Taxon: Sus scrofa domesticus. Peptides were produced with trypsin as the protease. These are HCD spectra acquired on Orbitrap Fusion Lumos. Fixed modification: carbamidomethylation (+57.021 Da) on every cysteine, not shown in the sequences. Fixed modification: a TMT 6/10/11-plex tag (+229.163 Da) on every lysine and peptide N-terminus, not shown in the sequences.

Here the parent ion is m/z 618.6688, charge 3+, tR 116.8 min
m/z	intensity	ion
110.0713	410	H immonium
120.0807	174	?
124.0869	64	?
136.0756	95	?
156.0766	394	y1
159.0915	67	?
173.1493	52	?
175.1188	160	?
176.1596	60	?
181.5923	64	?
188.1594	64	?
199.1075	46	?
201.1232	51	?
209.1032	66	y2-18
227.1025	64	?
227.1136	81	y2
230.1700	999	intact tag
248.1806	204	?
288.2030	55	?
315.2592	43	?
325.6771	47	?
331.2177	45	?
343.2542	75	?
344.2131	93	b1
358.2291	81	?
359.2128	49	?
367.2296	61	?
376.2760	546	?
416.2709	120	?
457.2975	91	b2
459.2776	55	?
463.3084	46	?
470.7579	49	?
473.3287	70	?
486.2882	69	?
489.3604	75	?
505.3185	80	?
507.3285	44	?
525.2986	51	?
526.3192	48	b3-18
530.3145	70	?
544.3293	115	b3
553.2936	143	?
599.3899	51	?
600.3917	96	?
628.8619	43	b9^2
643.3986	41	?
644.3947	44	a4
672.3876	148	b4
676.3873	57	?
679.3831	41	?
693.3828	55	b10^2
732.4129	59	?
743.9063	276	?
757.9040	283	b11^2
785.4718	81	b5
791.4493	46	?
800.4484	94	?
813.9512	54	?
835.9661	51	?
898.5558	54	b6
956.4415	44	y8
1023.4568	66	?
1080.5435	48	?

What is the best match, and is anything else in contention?
1. NLSQILSDREEIAH, probability 99%

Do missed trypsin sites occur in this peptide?
1, C-terminal to R9.

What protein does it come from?
Stomatin (STOM, A0A4X1UP22), residues 279 to 292; the same sequence is also encoded elsewhere (other genes: 6).

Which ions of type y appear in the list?
y1, y2 and y8.

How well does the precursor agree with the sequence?
The calculated m/z equals 618.6688; accordingly, the error equals 0.0 ppm.